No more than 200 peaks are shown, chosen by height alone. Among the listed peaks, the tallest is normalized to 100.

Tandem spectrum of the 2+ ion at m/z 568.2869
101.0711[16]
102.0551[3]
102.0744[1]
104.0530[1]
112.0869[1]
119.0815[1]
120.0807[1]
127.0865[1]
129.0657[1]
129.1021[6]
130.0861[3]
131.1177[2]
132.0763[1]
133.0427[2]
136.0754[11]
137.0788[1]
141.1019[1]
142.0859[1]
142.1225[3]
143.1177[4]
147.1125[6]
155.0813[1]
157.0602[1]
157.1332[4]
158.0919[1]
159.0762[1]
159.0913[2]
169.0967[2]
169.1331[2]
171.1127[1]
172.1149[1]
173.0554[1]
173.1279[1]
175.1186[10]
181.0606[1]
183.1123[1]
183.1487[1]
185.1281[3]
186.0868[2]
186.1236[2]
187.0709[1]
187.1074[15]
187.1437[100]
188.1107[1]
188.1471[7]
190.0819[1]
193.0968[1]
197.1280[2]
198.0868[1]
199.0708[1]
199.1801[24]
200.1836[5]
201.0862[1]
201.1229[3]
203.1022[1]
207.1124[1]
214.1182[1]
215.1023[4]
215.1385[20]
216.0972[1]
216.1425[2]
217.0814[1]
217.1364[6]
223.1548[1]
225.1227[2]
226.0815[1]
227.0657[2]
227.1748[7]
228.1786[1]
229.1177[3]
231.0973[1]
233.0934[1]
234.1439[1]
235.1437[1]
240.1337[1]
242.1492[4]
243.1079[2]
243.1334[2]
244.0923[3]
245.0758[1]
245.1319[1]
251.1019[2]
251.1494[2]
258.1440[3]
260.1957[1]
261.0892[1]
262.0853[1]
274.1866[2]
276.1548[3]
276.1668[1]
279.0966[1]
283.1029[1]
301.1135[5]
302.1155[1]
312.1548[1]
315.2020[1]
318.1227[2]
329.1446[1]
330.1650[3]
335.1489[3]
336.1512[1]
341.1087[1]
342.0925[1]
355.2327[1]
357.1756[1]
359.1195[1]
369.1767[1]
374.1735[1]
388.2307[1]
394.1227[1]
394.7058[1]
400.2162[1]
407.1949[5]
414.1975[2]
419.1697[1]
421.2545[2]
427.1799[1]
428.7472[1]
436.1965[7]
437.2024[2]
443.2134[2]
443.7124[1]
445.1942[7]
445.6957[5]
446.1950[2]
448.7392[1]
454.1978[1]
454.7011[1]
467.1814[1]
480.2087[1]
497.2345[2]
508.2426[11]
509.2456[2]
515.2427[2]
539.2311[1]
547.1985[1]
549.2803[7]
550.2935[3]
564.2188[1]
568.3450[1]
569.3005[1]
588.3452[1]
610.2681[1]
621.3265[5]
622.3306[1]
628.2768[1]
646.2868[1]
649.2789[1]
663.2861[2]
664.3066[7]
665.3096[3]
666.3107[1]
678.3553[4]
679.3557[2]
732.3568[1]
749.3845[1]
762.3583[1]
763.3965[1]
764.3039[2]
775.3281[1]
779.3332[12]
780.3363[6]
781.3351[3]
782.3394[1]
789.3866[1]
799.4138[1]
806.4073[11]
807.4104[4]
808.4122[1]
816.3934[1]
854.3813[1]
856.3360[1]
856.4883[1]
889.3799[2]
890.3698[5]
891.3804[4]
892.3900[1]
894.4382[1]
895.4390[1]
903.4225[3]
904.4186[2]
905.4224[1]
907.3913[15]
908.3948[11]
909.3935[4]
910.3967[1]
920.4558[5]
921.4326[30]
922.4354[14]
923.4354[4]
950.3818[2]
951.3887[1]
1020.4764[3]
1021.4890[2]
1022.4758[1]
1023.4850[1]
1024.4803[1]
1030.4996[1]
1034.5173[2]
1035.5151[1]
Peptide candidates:
#1 TLDGQITMEK 99%
Mods: none
Formula: C47H82N12O18S
Monoisotopic mass: 1134.5591 Da
Precursor error: +0.2 ppm
Cleavages seen: 9 of 9
Observed mass: 1134.559 Da
Order taken from the database: none
Peak annotations: 101.0711 immonium Q, 102.0551 immonium E, 102.0744 immonium Q M+1, 104.0530 immonium M, 129.1021 y1-18, 130.0861 y1-17, 147.1125 y1, 158.0919 int. GQ-28, 173.0554 int. DG, 186.0868 int. GQ, 187.1437 a2, 188.1471 a2 M+1, 197.1280 b2-18, 201.1229 int. LD-28, 215.1385 b2, 216.1425 b2 M+1, 229.1177 int. LD, 233.0934 int. TM, 242.1492 int. QI, 258.1440 y2-18, 261.0892 int. ME, 276.1548 y2, 301.1135 int. DGQ, 302.1155 int. DGQ M+1, 312.1548 b3-18, 330.1650 b3, 369.1767 b4-18, 394.7058 y7-18(2+), 400.2162 int. GQIT, 407.1949 y3, 414.1975 int. LDGQ, 497.2345 b5-18, 508.2426 y4, 509.2456 y4 M+1, 515.2427 b5, 621.3265 y5, 622.3306 y5 M+1, 732.3568 y6-17, 749.3845 y6, 789.3866 y7-17, 806.4073 y7, 807.4104 y7 M+1, 808.4122 y7 M+2, 903.4225 y8-18, 904.4186 y8-18 M+1, 905.4224 y8-18 M+2, 921.4326 y8, 922.4354 y8 M+1, 923.4354 y8 M+2, 1034.5173 y9, 1035.5151 y9 M+1

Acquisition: Material from Homo sapiens was analysed. Recorded for this sample: method: strong cation exchange fractionation; extract: strong cation exchange peptide fraction; fraction: SCX fraction 3. Proteins were cut into peptides with trypsin. The technique used to fragment the peptides was HCD.